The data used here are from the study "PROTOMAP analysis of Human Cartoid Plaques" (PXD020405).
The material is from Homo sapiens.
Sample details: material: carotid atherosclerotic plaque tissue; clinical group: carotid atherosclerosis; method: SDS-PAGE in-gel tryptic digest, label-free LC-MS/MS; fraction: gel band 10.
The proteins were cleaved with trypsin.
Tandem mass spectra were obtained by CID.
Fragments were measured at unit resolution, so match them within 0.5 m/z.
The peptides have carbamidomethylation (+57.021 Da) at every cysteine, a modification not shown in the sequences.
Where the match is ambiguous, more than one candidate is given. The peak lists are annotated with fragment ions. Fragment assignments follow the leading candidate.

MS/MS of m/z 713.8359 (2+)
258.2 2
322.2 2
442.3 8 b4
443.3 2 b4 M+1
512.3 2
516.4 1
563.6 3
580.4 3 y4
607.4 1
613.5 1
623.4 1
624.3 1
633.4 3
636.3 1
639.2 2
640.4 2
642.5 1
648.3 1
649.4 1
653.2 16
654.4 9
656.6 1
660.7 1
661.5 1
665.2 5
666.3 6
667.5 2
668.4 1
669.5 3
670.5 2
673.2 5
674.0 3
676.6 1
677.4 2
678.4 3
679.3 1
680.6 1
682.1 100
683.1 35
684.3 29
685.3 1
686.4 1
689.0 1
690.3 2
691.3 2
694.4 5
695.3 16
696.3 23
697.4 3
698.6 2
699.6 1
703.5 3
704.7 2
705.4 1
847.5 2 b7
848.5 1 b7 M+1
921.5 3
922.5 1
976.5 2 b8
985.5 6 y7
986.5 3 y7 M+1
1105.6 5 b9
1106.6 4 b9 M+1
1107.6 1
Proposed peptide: RLGDLYEEEM[+15.9949]R
Match confidence: 0.45
Other contenders: PREEQYNSTFR [0.10]
More than one sequence is compatible with the scan.
Measured neutral mass: 1425.657 Da